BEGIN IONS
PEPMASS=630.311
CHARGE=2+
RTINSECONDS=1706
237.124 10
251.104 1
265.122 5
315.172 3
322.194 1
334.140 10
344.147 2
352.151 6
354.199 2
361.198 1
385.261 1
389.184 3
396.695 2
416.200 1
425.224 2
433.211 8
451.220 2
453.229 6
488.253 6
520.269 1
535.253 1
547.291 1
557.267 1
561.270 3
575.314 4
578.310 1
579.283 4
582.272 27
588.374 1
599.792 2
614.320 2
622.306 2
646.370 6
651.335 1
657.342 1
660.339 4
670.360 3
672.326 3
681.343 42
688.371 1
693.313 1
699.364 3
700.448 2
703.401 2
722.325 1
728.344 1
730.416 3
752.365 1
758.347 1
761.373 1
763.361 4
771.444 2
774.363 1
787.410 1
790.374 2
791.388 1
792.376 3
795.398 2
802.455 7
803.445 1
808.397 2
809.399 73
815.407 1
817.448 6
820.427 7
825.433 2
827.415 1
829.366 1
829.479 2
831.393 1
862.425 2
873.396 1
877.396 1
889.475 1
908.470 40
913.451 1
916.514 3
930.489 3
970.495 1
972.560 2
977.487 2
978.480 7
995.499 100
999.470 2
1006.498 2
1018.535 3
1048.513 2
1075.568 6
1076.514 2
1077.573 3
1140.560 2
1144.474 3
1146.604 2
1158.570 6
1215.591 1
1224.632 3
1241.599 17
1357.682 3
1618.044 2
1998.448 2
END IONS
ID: TYSVQVEMFR
Confidence: 0.99
Molecular formula: C56H86N14O17S
Calculated monoisotopic mass: 1258.6016 Da
Matched intensity: 66%
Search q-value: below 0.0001
Neutral mass: 1258.607 Da
Residues whose order the peaks leave open: M8-R10
Marked peaks:
237.124 → a2
251.104 → internal-YS
265.122 → b2
334.140 → b3-H2O
352.151 → b3
396.695 → y6-NH3 2+
433.211 → b4-H2O
451.220 → b4
453.229 → y3
561.270 → b5-H2O
579.283 → b5
582.272 → y4
660.339 → b6-H2O
681.343 → y5
791.388 → y6-H2O
792.376 → y6-NH3
809.399 → y6
908.470 → y7
977.487 → y8-H2O
978.480 → y8-NH3
995.499 → y8
1140.560 → y9-H2O
1158.570 → y9
Probably mixed in: IAGSEGVATLWR [z=2] - y2 361.198, b7 614.320, y5 646.370, y7 802.455, y9 1018.535

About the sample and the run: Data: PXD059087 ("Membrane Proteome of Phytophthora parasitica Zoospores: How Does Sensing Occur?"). Sample source (organism): Phytophthora nicotianae. Conditions of this sample: material: zoospore flagella membrane fraction; time: zoospore stage; medium: V8 liquid medium, then 2% water agar for 7 days, zoospores released in water; extract: membrane-enriched (Mem-PER), SDS-PAGE gel band in-gel tryptic digest. Proteolytic enzyme: trypsin. Spectra were acquired on timsTOF Pro.